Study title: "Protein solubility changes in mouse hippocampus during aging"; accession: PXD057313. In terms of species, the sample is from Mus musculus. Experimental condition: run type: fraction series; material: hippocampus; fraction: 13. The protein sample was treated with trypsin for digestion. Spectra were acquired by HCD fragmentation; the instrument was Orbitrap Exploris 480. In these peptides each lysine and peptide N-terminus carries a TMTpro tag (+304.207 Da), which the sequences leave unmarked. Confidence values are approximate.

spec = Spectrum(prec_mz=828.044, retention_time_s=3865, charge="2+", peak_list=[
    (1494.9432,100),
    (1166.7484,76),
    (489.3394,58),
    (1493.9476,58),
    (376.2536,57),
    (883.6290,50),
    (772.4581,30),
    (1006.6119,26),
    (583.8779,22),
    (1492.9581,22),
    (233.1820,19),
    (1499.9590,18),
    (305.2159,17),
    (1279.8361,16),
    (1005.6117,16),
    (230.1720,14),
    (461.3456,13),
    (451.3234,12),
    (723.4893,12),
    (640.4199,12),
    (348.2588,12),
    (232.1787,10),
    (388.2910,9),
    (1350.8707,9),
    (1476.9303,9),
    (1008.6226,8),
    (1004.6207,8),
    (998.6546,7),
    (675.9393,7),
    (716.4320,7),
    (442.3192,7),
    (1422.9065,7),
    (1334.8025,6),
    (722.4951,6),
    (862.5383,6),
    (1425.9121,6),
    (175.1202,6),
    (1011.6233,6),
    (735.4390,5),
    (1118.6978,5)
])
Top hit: ALPADKK
Assignment confidence: 0.95
Mods: only the fixed ones | Molecular formula: C57[13C]21H134N12[15N]6O19 | Calculated mass: 1654.0599 Da | Bond coverage: 5 of 6 | From protein: Protein piccolo (Pclo, Q9QYX7) | Position in protein: 1154-1160 | Protein's organism: Mus musculus | Precursor neutral mass: 1654.073 Da | Residues the ladder does not order: P3-A4
What each peak is: 451.32 y1, 883.63 y2, 998.65 y3, 1166.75 y5, 583.88 y5++, 1279.84 y6, 640.42 y6++, 376.25 b1, 489.34 b2, 772.46 b5, 348.26 a1, 461.35 a2, 716.43 int PADK, 305.22 cleaved tag